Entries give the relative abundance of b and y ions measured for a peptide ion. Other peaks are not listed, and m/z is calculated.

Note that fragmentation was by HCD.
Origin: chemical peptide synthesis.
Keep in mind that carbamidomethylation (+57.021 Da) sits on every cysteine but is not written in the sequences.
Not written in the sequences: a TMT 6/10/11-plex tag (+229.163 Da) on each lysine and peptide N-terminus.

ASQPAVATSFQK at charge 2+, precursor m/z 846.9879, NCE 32
301.207	32	b1
376.276	32	y1
388.239	32	b2
504.334	18	y2
516.298	100	b3
589.343	5	y9^2
651.403	14	y3
684.388	23	b5
738.435	18	y4
783.456	32	b6
839.482	27	y5
854.493	18	b7
910.520	41	y6
955.541	9	b8
1009.588	14	y7
1042.573	5	b9
1080.625	9	y8
1177.678	77	y9
1305.736	5	y10
1317.700	9	b11
1392.768	14	y11

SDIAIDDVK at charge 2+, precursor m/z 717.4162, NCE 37
317.202	12	b1
376.276	39	y1
432.229	100	b2
475.344	67	y2
545.313	33	b3
590.371	37	y3
616.350	54	b4
705.398	20	y4
729.434	18	b5
818.482	13	y5
844.461	30	b6
889.519	20	y6
959.488	57	b7
1002.603	16	y7
1058.557	8	b8
1117.630	6	y8

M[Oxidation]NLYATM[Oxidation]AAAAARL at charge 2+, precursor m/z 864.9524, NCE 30
377.206	60	b1
491.249	20	b2
604.333	40	b3
643.389	20	y7
767.396	100	b4
799.405	20	b13^2
838.433	40	b5
962.509	20	y10
1125.572	20	y11
1352.699	20	y13